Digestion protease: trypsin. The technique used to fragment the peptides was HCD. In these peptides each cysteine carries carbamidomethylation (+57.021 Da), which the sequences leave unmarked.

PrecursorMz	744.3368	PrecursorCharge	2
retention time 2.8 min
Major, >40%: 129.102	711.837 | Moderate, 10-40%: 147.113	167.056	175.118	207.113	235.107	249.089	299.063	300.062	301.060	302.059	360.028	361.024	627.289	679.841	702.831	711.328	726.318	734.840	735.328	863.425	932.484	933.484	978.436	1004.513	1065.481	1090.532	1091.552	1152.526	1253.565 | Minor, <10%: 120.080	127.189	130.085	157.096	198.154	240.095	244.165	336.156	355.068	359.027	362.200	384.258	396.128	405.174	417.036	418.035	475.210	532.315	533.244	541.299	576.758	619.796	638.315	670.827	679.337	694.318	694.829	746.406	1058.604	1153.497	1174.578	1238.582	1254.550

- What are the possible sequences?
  {"SFTSSDSEDTKQR": "99%"}

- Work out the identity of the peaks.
  * 120.080 = imm. F
* 175.118 = y1+
* 207.113 = a2+
* 235.107 = b2+
* 336.156 = b3+
* 405.174 = b4-H2O+
* 532.315 = y4+
* 533.244 = y9++
* 576.758 = y10++
* 627.289 = y11++
* 735.328 = parent-H2O++
* 863.425 = y7+
* 978.436 = y8+
* 1065.481 = y9+
* 1152.526 = y10+
* 1253.565 = y11+

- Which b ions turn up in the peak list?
  b2 and b3.

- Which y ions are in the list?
  y1, y4, y7, y8, y9, y10 and y11.